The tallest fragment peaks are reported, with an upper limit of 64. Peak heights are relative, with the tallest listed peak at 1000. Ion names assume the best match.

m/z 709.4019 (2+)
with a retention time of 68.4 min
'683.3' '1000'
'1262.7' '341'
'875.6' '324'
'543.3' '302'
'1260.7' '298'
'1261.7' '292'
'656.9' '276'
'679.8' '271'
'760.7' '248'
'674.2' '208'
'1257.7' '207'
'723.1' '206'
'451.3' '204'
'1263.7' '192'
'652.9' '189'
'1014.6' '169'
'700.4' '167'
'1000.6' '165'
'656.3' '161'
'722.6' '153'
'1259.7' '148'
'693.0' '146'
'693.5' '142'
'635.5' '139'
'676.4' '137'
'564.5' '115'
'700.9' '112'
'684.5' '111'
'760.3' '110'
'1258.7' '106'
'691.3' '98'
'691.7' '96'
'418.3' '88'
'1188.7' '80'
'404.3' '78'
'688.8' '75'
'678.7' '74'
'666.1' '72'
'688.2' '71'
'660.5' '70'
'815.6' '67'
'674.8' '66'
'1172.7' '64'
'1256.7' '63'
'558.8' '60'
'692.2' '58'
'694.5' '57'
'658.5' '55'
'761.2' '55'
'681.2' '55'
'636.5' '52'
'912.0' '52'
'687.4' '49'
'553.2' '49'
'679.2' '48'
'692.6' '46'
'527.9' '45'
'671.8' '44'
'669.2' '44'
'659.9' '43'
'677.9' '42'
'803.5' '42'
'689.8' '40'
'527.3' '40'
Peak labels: b5 875.6; y5 543.3; b4 760.7; y9 1014.6; precursor-H2O 2+ 700.4; b1 404.3; y6 658.5
Proposed peptide: (tmtpro)-VNLEDISAPR
How sure: unlikely
Observed mass: 1416.789 Da

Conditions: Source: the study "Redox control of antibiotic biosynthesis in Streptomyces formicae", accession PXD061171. Biological source: Streptomyces formicae. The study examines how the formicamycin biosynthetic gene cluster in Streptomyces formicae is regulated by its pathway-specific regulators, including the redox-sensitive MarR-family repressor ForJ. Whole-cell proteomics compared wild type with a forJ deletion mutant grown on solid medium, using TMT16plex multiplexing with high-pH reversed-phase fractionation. Sample conditions: material: whole-cell biomass; medium: SFM agar; time: 5 days growth. The peptides come from proteins digested with trypsin. Instrument: Orbitrap Eclipse, CID. MS2 resolution: low (0.5 m/z tolerance).